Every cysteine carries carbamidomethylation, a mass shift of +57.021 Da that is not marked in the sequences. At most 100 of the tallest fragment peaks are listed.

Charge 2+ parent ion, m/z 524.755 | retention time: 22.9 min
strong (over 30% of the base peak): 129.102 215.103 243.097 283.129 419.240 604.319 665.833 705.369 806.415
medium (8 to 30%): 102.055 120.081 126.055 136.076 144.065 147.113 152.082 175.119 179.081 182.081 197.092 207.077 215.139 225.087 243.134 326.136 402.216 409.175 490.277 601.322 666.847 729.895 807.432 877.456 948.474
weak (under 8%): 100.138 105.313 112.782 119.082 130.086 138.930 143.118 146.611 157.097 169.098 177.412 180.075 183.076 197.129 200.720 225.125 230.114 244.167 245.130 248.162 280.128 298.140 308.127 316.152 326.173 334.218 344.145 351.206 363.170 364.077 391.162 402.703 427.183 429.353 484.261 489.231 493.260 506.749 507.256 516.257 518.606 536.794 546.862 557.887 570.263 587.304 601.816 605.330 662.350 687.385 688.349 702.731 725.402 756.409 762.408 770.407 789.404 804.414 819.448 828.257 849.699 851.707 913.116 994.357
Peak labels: y1 at 175.119, y3 at 419.240, y4 at 490.277, y5 at 604.319, y6 at 705.369, y7 at 806.415, y8 at 877.456, b2 at 243.097, b3 at 344.145, y3-NH3 at 402.216, b2-H2O at 225.087, b3-H2O at 326.136, b4-H2O at 427.183, a1 at 144.065, a2 at 215.103, a3 at 316.152, AP internal at 169.098, PF internal at 245.130, imm E at 102.055, imm F at 120.081
Proposed sequence: (ac)-EATTNAPFR (99%)
PTMs: acetylation on the N-terminus | Chemical formula: C45H69N13O16 | Calculated monoisotopic mass: 1047.4985 Da | Intensity explained: 48% | Bond coverage: 7 of 8 | From protein: Leukocyte elastase inhibitor (SERPINB1, P30740) | Residues: 178-186 | Species: Homo sapiens | Order not shown by the fragments: P7-F8

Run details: Source species: Homo sapiens. The sample was digested using trypsin. Fragmentation mode: HCD.